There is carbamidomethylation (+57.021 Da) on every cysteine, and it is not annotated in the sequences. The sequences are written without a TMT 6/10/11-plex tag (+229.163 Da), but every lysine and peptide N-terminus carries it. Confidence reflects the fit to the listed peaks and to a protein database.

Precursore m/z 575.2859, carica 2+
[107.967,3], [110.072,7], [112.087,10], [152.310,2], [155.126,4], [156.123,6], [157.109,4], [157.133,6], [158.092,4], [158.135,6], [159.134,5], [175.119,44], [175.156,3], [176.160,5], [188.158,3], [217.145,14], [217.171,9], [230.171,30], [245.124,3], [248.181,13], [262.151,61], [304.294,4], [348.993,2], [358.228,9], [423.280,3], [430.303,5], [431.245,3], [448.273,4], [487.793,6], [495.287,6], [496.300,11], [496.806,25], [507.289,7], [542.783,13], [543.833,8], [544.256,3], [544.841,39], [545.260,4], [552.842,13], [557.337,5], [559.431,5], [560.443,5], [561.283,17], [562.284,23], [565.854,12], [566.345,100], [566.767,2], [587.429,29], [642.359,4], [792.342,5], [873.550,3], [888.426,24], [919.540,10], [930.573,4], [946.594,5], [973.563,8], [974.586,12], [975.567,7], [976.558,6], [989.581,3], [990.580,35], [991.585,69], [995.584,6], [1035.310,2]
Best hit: QHFMDSR (prob. 90%)
Formula: C46[13C]4H77N14[15N]O14S | Calculated mass: 1148.5600 Da | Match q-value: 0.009 | Protein match: Mitochondrial Rho GTPase (Rhot1, A1L1L6) | Species: Rattus norvegicus | Measured neutral mass: 1148.557 Da | Order not shown by the fragments: M4-D5
Annotation:
110.07,imm. H
112.09,imm. R-NH3
157.11,y1-H2O+
158.09,y1-NH3+
175.12,y1+
230.17,intact tag
245.12,y2-NH3+
262.15,y2+
358.23,b1+
495.29,b2+
566.77,prec-NH3++
642.36,b3+
792.34,y6+
888.43,b5+

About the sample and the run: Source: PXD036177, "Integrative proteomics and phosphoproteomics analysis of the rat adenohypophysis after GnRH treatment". Species of origin: Rattus norvegicus. The sample: material: adenohypophysis; multiplexed conditions: negative control and GnRH (gonadorelin) treated. Protease: trypsin. Acquisition: HCD on Q Exactive HF.